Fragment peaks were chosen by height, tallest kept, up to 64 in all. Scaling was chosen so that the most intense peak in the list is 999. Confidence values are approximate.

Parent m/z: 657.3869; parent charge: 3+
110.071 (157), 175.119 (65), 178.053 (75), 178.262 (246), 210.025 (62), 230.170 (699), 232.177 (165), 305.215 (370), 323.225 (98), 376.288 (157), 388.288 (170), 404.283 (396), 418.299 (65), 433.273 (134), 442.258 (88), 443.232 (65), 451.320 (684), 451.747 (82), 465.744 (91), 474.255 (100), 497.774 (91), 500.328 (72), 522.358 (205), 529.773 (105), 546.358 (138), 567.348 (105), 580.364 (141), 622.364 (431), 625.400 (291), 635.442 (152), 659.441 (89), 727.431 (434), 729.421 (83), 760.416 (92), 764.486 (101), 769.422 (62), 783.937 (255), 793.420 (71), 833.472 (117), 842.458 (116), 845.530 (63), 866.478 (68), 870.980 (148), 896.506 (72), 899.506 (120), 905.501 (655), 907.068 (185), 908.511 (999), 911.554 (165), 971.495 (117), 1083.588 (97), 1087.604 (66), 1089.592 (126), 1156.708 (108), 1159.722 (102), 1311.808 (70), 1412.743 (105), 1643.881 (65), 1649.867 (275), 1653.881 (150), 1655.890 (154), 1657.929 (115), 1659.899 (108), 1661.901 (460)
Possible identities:
#1 (tmtpro)-VYK(tmtpro)EDFEK(tmtpro), 99%
Elemental formula: C73[13C]21H147N13[15N]6O25
Monoisotopic mass: 1969.1342 Da
Explained intensity: 29%
Cleavages seen: 7 of 7
Species: Mus musculus
Observed mass: 1969.139 Da
Assignments:
305.22 whole tag
376.29 a1
404.28 b1
451.32 y1
500.33 b3^2
567.35 b2
580.36 y2
622.36 b5^2
727.43 y3
760.42 b7^2
783.94 y7^2
842.46 y4
971.50 y5

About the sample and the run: The sample derives from Mus musculus. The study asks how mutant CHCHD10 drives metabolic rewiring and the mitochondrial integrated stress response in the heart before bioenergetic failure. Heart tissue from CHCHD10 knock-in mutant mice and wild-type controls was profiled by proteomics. The sample: material: heart. The protease used was trypsin. The fragmentation method was HCD, and the measurements were made on Orbitrap Fusion Lumos.